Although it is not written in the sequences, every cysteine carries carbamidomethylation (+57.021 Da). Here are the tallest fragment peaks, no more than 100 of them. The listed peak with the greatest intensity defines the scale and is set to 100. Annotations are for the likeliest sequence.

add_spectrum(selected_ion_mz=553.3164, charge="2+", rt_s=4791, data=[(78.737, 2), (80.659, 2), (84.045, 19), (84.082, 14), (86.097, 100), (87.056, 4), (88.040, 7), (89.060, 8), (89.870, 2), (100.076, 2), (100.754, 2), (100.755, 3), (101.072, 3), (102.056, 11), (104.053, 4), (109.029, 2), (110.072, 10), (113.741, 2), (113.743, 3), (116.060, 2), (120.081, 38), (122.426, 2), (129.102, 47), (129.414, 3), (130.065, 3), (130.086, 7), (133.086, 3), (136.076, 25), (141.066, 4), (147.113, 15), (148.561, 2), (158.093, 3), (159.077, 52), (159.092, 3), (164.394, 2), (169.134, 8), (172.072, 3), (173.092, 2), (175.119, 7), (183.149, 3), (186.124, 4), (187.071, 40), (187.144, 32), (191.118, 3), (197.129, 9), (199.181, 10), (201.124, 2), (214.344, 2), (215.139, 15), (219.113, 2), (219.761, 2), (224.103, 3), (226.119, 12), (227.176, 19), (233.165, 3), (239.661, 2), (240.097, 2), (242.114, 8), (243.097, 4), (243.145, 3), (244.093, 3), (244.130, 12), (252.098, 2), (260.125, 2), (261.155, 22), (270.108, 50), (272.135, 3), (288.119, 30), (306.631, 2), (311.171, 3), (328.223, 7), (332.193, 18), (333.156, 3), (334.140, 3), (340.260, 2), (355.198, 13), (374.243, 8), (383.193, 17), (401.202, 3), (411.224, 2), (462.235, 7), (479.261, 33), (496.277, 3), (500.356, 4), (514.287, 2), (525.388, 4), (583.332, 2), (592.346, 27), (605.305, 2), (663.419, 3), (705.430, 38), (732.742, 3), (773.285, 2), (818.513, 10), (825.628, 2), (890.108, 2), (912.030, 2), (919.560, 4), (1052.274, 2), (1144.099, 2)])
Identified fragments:
84.08 → imm K-NH3
86.10 → imm L/I
87.06 → imm N
88.04 → a1
120.08 → imm F
129.10 → y1-H2O
130.09 → y1-NH3
147.11 → y1
159.08 → a2
173.09 → int AT
187.07 → b2
187.14 → int TL-CO
191.12 → int FA-CO
197.13 → int TL-H2O
199.18 → int LL-CO
215.14 → int TL
219.11 → int FA
227.18 → int LL
243.15 → y2-H2O
244.13 → y2-NH3
260.13 → a3
261.16 → y2
270.11 → b3-H2O
288.12 → b3
328.22 → int TLL
332.19 → y3
333.16 → int FAN
340.26 → int LLI
374.24 → int LIF
383.19 → b4-H2O
401.20 → b4
462.24 → y4-NH3
479.26 → y4
496.28 → b5-H2O
514.29 → b5
592.35 → y5
705.43 → y6
818.51 → y7
919.56 → y8
Proposed peptide: DATLLIFANK
Probability correct: 99%
Modified residues: none | Calculated monoisotopic mass: 1104.6179 Da | Precursor mass error: +0.3 ppm | Cleavages seen: 8 of 9 | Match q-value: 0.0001 | Residues whose order the peaks leave open: D1-A2

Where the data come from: Proteins were proteolysed with trypsin. Run on Q Exactive.